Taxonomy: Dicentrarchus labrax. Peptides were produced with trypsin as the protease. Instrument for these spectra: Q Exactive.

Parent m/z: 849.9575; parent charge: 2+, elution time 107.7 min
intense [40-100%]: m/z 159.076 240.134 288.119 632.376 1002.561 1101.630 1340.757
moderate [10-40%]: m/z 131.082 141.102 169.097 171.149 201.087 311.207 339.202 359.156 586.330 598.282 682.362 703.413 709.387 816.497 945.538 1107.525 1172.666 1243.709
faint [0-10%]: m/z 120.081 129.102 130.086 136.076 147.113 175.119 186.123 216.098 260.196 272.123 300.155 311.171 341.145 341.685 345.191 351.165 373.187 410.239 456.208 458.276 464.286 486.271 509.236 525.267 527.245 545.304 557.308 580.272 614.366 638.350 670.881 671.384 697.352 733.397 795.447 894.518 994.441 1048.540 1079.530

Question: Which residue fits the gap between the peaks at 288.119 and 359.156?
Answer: The distance between the peaks is 71.037, which fits the residue mass of alanine (A), 71.037.

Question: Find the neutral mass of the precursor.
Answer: 1697.900 Da = 2 × (m/z − 1.00728).

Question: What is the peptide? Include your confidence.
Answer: SAEAPAAVGELAPAGFLK
Estimated confidence: 0.99
Close rivals: none in contention

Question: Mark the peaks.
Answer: 120.081 is immonium F, 129.102 is y1-H2O, 130.086 is y1-NH3, 131.082 is a2, 141.102 is internal AP-CO, 147.113 is y1, 159.076 is b2, 169.097 is internal AP, 201.087 is internal AE, 240.134 is internal APA, 260.196 is y2, 272.123 is internal AEA, 288.119 is b3, 300.155 is internal GEL, 311.171 is internal APAA, 339.202 is internal PAAV, 341.145 is b4-H2O, 359.156 is b4, 373.187 is internal PAGF, 456.208 is b5, 464.286 is y4, 486.271 is internal PAGFL, 509.236 is b6-H2O, 525.267 is internal PAAVGE, 527.245 is b6, 580.272 is b7-H2O, 598.282 is b7, 632.376 is y6, 670.881 is y14^2+, 671.384 is y14^2+ iso1, 697.352 is b8, 703.413 is y7, 816.497 is y8, 945.538 is y9, 1002.561 is y10, 1101.630 is y11, 1172.666 is y12, 1243.709 is y13, 1340.757 is y14

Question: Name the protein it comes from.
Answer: Putative protein-lysine deacylase ABHD14B (abhd14b, A0A8C4DBP6), residues 78 to 95.